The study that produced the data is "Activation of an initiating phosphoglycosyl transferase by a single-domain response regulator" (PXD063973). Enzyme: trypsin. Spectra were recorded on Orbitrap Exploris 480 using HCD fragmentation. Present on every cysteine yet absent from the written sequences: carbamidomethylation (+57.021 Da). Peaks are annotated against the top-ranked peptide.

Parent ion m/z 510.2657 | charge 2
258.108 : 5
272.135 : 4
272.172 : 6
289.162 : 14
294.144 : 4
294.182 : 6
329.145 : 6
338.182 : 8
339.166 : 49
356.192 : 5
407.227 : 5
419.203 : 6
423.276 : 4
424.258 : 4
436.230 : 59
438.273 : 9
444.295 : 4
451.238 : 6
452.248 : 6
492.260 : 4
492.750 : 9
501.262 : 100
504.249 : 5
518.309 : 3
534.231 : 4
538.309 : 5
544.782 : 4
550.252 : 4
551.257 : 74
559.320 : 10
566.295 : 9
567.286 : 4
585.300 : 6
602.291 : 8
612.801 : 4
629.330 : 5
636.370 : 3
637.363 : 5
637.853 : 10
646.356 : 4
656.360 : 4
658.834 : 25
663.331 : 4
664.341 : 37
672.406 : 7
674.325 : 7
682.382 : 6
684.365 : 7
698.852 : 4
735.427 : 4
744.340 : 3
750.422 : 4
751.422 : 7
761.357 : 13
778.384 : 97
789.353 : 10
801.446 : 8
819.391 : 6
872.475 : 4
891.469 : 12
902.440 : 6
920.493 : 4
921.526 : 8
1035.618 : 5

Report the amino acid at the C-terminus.
Arginine, symbol R.

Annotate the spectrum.
prec-H2O++ = 501.262; y6 = 778.384; y4 = 551.257; y3 = 436.230; b3-NH3 = 339.166; y5 = 664.341; y2 = 289.162; y6-NH3 = 761.357; y7 = 891.469; b5-H2O = 566.295; b3-H2O = 338.182; y3-NH3 = 419.203; b4-NH3 = 452.248; b3 = 356.192; y2-NH3 = 272.135; y4-NH3 = 534.231

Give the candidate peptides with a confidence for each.
QLNLDFNR - confident

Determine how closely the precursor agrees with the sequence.
The calculated m/z equals 510.2671; accordingly, the error equals -2.7 ppm.